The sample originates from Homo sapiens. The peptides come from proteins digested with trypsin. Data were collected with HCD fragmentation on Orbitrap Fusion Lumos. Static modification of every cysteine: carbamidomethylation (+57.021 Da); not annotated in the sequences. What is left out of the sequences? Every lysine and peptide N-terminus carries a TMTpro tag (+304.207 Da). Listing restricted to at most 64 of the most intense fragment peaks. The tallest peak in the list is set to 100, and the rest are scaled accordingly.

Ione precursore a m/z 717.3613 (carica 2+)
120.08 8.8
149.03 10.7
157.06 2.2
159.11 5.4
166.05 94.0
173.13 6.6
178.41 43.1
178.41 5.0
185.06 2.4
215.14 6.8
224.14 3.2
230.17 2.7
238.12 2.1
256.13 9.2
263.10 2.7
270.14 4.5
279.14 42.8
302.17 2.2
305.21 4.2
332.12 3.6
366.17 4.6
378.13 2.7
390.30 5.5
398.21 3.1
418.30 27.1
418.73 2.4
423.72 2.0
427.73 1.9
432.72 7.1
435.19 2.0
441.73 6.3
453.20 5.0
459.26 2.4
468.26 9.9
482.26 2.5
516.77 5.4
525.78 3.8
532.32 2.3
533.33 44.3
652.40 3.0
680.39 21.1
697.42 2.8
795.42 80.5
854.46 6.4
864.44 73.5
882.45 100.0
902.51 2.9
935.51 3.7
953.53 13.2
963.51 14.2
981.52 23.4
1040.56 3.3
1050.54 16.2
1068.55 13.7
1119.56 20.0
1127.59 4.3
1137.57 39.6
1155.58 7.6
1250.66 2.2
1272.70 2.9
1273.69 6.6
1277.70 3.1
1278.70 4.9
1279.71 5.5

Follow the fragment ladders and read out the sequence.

The neutral mass of the precursor (m/z 717.3613, 2+) is 1432.708 Da.

y-ion series, C-terminus onward, starting at 19.018 (water plus a proton):
y1 166.05: +147.03 = M(+15.99)
y2 279.14: +113.09 = L/I
y3 366.17: +87.03 = S
y4 453.20: +87.03 = S
Difference between MH+ and the last y ion: 980.52 = unidentified residues

b series, reading in from the N-terminus, initial value a proton (1.007):
b1 418.30: +417.29 = L/I with the terminal +304.21
b2 533.33: +115.03 = D
b3 680.39: +147.06 = F
b4 795.42: +115.03 = D
b5 882.45: +87.03 = S
b6 981.52: +99.07 = V
b7 1068.55: +87.03 = S
b8 1155.58: +87.03 = S
Last b ion to MH+ minus water: 260.12 = a gap, perhaps L/I + M(+15.99), or P + Y

matched_peptide = IDFDSVSSIM(ox); calculated_mass = 1432.708 Da. The steps do not tell L from I, so the letters chosen there are not shown by the ladders.

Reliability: 99%
Matched peaks: 166.05 = y1 | 279.14 = y2 | 366.17 = y3 | 453.20 = y4 | 418.30 = b1 | 533.33 = b2 | 680.39 = b3 | 795.42 = b4 | 882.45 = b5 | 981.52 = b6 | 1068.55 = b7 | 1155.58 = b8 | 215.14 = y2-CH4SO | 302.17 = y3-CH4SO | 435.19 = y4-H2O | 864.44 = b5-H2O | 963.51 = b6-H2O | 1050.54 = b7-H2O | 1137.57 = b8-H2O | 1250.66 = b9-H2O | 390.30 = a1 | 652.40 = a3 | 854.46 = a5 | 953.53 = a6 | 1040.56 = a7 | 1127.59 = a8 | 263.10 = DF internal | 378.13 = DFD internal | 120.08 = imm F | 305.21 = intact tag